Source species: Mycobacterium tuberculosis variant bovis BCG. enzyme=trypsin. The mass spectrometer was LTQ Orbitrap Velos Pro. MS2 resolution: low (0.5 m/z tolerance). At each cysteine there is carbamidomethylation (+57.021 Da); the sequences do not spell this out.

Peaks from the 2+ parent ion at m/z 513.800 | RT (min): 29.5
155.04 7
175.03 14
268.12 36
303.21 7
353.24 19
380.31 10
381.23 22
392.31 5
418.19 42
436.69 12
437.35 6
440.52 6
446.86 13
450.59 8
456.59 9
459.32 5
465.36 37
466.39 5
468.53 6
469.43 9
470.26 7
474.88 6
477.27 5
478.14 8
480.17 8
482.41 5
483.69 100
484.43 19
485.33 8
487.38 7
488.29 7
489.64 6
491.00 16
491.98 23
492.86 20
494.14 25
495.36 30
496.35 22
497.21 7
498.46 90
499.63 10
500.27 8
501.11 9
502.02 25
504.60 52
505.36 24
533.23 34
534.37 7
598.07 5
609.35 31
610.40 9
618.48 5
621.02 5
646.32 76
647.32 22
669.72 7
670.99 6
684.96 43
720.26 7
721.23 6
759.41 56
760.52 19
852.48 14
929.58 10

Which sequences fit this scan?
PGIILDKDR (99%)

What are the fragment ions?
646.32 y(5), 759.41 y(6), 504.60 parent-H2O^2, 418.19 y(3), 465.36 y(8)^2, 268.12 b(3), 533.23 y(4), 609.35 b(6), 381.23 b(4), 647.32 y(5)+i, 353.24 a(4), 760.52 y(6)+i, 852.48 b(8), 175.03 y(1), 436.69 y(7)^2, 929.58 y(8), 380.31 y(6)^2, 610.40 b(6)+i, 155.04 b(2), 534.37 y(4)+i, 477.27 b(5)-NH3

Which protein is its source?
Putative diacylated glycolipid transporter LprF (lprF, P9WK47), residues 152 to 160.

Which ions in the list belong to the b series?
b2, b3, b4, b6 and b8.